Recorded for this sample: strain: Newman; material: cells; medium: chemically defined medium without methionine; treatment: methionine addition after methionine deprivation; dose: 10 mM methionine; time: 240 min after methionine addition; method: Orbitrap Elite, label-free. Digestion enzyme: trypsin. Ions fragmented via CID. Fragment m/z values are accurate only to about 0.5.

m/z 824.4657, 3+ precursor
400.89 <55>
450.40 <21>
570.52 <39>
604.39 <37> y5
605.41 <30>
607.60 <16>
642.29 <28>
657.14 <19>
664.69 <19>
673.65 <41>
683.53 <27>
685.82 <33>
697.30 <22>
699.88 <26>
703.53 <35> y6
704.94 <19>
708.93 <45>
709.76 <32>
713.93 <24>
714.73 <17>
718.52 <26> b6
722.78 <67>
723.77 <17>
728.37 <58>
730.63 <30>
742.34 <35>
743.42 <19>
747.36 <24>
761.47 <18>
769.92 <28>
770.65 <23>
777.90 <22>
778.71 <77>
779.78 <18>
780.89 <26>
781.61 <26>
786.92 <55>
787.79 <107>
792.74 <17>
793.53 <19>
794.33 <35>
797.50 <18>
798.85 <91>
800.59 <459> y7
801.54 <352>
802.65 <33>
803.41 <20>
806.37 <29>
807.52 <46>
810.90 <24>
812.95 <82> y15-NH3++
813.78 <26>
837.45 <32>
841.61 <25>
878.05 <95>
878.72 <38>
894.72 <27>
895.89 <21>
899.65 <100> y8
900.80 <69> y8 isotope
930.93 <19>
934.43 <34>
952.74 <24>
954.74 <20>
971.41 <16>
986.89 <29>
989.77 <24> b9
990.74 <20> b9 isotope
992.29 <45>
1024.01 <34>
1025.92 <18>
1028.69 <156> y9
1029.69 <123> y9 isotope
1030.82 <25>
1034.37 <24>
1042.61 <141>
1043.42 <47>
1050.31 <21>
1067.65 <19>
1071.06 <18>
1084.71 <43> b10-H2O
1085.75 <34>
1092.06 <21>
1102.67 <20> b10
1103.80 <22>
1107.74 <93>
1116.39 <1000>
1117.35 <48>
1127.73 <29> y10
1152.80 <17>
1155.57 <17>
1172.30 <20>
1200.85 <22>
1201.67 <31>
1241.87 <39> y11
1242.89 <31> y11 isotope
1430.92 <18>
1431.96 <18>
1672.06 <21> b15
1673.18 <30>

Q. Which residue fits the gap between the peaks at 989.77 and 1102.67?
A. The spacing of 112.90 matches leucine or isoleucine (L/I), whose residue mass is 113.08.

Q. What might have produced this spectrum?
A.
  LQFTDILGTIKNVEVPVSQLEK [secure, 99%]

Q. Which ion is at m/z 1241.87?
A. The peak at m/z 1241.87 comes from y11, that is, the last 11 residues (NVEVPVSQLEK), charge 1+.

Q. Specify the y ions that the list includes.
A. y5, y6, y7, y8, y9, y10 and y11.

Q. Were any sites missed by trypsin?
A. Yes, 1; the enzyme did not cut after K11.

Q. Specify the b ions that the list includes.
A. b6, b9, b10 and b15.